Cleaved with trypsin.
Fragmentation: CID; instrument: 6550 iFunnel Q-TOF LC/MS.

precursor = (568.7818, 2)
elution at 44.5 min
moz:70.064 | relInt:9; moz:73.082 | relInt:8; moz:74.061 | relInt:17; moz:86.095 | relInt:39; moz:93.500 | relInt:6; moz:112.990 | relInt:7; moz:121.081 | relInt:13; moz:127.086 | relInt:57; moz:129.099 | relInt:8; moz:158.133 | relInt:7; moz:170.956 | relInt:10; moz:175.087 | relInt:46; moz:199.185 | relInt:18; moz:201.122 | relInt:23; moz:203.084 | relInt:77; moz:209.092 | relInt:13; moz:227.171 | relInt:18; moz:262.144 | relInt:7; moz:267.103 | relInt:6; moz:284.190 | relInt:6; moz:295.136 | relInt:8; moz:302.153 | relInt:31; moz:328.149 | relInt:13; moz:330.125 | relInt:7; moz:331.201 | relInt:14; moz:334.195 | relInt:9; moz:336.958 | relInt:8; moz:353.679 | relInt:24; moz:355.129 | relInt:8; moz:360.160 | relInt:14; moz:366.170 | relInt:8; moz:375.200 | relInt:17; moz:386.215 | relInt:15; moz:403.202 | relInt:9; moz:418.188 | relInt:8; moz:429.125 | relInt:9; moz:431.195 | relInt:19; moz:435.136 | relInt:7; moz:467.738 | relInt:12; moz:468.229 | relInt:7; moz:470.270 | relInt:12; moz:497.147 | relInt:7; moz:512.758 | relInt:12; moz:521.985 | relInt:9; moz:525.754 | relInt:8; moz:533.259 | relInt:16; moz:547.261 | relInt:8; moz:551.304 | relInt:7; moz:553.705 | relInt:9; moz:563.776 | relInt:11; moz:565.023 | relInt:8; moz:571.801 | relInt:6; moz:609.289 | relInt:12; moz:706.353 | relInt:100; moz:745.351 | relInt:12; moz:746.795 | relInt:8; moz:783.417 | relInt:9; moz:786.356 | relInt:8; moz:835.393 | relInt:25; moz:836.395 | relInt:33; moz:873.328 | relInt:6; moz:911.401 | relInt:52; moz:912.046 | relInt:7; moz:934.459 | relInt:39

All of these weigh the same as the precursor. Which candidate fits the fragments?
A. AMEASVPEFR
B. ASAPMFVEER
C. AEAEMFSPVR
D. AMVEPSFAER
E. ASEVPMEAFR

D, peptide AMVEPSFAER. Matched b and y ions by option: 4 for A, 1 for B, 1 for C, 11 for D and 1 for E.

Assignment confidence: probable
Assigned peaks: 70.064 (immonium P); 175.087 (a2); 203.084 (b2); 302.153 (b3); 353.679 (y6^2); 360.160 (internal MVE); 375.200 (y3); 403.202 (a4); 431.195 (b4); 467.738 (y8^2); 533.259 (y9^2); 609.289 (y5); 706.353 (y6); 835.393 (y7); 934.459 (y8)